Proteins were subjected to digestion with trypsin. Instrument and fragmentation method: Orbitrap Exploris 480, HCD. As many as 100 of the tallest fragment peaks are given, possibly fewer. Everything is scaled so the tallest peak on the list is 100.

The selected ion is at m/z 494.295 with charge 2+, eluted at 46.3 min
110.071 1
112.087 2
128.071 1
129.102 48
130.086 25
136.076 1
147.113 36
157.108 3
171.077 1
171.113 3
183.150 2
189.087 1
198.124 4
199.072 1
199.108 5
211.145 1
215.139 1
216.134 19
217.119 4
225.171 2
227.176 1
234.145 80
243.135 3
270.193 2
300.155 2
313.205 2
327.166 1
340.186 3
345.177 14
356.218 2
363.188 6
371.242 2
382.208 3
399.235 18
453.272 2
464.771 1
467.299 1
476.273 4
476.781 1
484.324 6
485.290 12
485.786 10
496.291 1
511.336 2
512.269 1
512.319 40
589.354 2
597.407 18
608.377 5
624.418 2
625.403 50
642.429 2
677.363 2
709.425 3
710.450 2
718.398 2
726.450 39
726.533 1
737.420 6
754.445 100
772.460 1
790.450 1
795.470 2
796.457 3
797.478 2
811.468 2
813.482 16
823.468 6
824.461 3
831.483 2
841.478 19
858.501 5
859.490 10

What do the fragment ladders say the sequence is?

Neutral mass 986.575 Da (precursor m/z 494.295, 2+).

The y series goes from the C-terminus, and its starting value is water plus a proton (19.018):
y1 147.113: +128.095 = K
y2 234.145: +87.032 = S
y3 363.188: +129.043 = E
y4 476.273: +113.085 = L/I
y5 589.354: +113.081 = L/I
y6 718.398: +129.044 = E
y7 831.483: +113.085 = L/I
From the last y ion up to MH+: 156.10 = R

Reading from the N-terminal end, the b series starts at a proton (1.007):
b2 270.193: +269.186 = possibly L/I + R
b3 399.235: +129.042 = E
b4 512.319: +113.084 = L/I
b5 625.403: +113.084 = L/I
b6 754.445: +129.042 = E
b7 841.478: +87.033 = S
Last b -> MH+ - H2O (whole peptide): 128.09 = K

The peptide in the match is RIEILESK, at 986.576 Da by calculation. Telling L from I takes more than these masses.

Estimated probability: 99%
Fragment ions: imm(R-NH3) at 112.09 | y1-H2O at 129.10 | y1-NH3 at 130.09 | y1 at 147.11 | internal-IE-CO at 215.14 | y2-H2O at 216.13 | y2-NH3 at 217.12 | internal-IL at 227.18 | y2 at 234.15 | internal-IE at 243.14 | b2 at 270.19 | b5(2+) at 313.21 | y3-H2O at 345.18 | internal-IEI at 356.22 | y3 at 363.19 | a3 at 371.24 | b3-NH3 at 382.21 | b3 at 399.24 | y4 at 476.27 | a4 at 484.32 | precursor-H2O(2+) at 485.29 | precursor-NH3(2+) at 485.79 | b4 at 512.32 | y5 at 589.35 | a5 at 597.41 | b5-NH3 at 608.38 | b5 at 625.40 | y6 at 718.40 | a6 at 726.45 | b6-NH3 at 737.42 | b6 at 754.45 | a7 at 813.48 | b7-H2O at 823.47 | y7 at 831.48 | b7 at 841.48